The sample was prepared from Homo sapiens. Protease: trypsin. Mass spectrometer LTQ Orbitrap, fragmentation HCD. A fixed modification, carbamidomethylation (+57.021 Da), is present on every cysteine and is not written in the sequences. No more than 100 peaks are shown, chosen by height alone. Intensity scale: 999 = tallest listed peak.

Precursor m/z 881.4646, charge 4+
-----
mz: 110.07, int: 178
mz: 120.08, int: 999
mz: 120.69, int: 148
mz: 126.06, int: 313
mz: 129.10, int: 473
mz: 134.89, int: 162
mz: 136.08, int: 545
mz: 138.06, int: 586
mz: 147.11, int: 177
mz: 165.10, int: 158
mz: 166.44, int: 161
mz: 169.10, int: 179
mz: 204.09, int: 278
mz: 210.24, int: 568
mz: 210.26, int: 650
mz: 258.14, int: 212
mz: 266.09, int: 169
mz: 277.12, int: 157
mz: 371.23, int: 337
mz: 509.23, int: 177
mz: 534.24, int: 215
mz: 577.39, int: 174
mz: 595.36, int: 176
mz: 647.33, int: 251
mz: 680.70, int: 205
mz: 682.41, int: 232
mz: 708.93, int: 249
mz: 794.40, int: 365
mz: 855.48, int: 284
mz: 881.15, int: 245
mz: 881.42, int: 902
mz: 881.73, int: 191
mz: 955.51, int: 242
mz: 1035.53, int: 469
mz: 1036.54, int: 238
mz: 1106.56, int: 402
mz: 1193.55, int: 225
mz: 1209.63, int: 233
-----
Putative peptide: KELVVALSHLVVQYESNFCTVALQFIEEEK (very likely)
Formula: C160H252N38O49S
Theoretical neutral mass: 3521.8116 Da
Mass error: +5.0 ppm
Share of listed intensity explained: 46%
Bond coverage: 11 of 29
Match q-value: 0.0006
From protein: Regulatory-associated protein of mTOR (RPTOR, Q8N122)
Species: Homo sapiens
Neutral mass: 3521.829 Da
Residues whose order the peaks leave open: K1-E2, V4-V11, V12-Q13, Y14-N17, F18-V21, L23-Q24
Peak annotations:
120.08 Imm-F
136.08 Imm-Y
129.10 y1-H2O+
1035.53 y8+
1106.56 y9+
794.40 y6+
371.23 b3+
647.33 y5+
708.93 b13++
955.51 b17++
1036.54 y8+ isotope
534.24 y4+
258.14 b2+
110.07 Imm-H
147.11 y1+
595.36 b11++